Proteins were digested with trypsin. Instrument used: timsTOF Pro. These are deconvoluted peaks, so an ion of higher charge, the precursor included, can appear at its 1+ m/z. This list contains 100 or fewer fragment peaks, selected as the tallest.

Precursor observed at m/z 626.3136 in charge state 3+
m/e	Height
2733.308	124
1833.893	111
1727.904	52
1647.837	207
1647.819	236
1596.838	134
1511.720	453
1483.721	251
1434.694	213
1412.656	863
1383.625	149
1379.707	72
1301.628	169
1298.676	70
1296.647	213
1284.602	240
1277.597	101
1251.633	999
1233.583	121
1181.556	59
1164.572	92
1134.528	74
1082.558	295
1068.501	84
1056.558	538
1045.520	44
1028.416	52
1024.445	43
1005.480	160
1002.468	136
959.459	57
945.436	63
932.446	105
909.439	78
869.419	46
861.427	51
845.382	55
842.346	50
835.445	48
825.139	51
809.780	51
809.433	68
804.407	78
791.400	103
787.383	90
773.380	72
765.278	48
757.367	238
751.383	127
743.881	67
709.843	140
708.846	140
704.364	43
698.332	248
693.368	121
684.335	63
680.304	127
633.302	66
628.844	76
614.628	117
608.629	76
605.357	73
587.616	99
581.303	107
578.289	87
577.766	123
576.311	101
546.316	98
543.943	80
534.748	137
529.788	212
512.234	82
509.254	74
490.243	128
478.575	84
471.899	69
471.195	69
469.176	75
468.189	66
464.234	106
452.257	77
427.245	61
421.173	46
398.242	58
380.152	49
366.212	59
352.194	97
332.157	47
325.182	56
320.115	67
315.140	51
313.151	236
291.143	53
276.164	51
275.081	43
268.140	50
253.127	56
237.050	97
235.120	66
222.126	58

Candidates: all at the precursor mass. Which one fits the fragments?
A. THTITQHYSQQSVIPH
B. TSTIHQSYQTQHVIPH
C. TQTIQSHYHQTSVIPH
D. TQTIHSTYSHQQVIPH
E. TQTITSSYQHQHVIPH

D; TQTIHSTYSHQQVIPH. Matched b and y ions per candidate: 5 for A, 5 for B, 7 for C, 10 for D and 6 for E.

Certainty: high
Ion assignments: 235.120 y2-H2O | 253.127 y2 | 313.151 b3-H2O | 352.194 internal-TIH | 366.212 y3 | 576.311 y5-NH3 | 581.303 b5 | 704.364 y6-NH3 | 708.846 y12-NH3++ | 751.383 b7-H2O | 861.427 b15++ | 932.446 b8 | 1284.602 b11 | 1296.647 y11 | 1412.656 b12 | 1483.721 a13 | 1511.720 b13 | 1647.819 y14